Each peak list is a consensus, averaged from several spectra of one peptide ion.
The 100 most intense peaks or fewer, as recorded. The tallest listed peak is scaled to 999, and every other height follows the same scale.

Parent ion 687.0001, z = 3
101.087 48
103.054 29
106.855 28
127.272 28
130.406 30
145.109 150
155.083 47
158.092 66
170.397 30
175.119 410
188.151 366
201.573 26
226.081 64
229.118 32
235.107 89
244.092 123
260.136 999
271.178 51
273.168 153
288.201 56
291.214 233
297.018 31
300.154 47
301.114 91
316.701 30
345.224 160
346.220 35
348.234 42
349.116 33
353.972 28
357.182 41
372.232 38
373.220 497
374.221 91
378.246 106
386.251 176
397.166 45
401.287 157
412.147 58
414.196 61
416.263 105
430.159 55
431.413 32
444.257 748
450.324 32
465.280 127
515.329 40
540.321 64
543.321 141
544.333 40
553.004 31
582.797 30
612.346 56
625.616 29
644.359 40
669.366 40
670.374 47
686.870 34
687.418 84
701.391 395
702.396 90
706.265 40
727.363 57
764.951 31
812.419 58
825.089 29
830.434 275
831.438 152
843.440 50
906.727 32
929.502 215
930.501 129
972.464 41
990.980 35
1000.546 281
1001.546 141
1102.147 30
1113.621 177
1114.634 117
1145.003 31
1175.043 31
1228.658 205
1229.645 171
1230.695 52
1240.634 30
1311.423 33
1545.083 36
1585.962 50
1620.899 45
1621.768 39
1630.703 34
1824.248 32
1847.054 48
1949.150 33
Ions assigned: 145.109 is whole tag, 273.168 is b1, 291.214 is y1, 378.246 is y2, 386.251 is b2, 465.280 is y3, 540.321 is b4, 612.346 is y4, 669.366 is b5
Matches:
1. (+144.10)-QLPGESDQDFADFSSK(+144.10) (0.90)
Modifications: an iTRAQ 4-plex tag on the N-terminus and an iTRAQ 4-plex tag on K16
Formula: C84[13C]6H135N21[15N]2O32
Calculated mass: 2057.9785 Da
Source protein: Chloroplast stem-loop binding protein of 41 kDa b, chloroplastic (CSP41B, Q9SA52)
Species: Arabidopsis thaliana
Residues the ladder does not order: P3-G4, S6-D12

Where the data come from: Sample organism: Arabidopsis thaliana. For these spectra the fragmentation method was HCD.